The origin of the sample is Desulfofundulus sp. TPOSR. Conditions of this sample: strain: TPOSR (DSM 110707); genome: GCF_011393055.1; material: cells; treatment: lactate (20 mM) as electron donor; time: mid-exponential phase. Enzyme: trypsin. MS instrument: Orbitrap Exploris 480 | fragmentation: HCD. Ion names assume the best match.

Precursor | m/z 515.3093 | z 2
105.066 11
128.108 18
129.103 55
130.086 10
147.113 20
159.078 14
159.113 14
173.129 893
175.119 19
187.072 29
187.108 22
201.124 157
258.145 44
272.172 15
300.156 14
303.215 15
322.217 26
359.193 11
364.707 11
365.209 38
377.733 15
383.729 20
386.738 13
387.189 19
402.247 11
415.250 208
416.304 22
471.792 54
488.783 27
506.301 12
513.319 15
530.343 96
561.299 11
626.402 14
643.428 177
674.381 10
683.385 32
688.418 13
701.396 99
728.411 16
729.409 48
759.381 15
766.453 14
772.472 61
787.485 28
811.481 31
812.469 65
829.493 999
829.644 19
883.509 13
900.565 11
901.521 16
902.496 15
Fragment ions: y1-H2O (129.103), y1-NH3 (130.086), y1 (147.113), int GE-CO (159.078), a2 (173.129), int GE (187.072), b2 (201.124), b3 (258.145), int IGE (300.156), y2 (303.215), y5++ (322.217), a4 (359.193), y6-H2O++ (377.733), y6++ (386.738), b4 (387.189), y7++ (415.250), y3 (416.304), y8++ (471.792), prec-H2O++ (506.301), y4-NH3 (513.319), y4 (530.343), y5-NH3 (626.402), y5 (643.428), y6 (772.472), y7-H2O (811.481), y7-NH3 (812.469), y7 (829.493), b8 (883.509)
Plausible peptides:
- SIGELNLRK (99%)
Modifications: none; Monoisotopic mass: 1028.5978 Da; Cleavages seen: 8 of 8; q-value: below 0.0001; Protein match: Potassium/proton antiporter regulatory subunit, CPA2 family (TC 2.A.37.5.2) (SAMN02745219_00399, A0A1M6BIJ7); Position in protein: 103-111; Precursor neutral mass: 1028.604 Da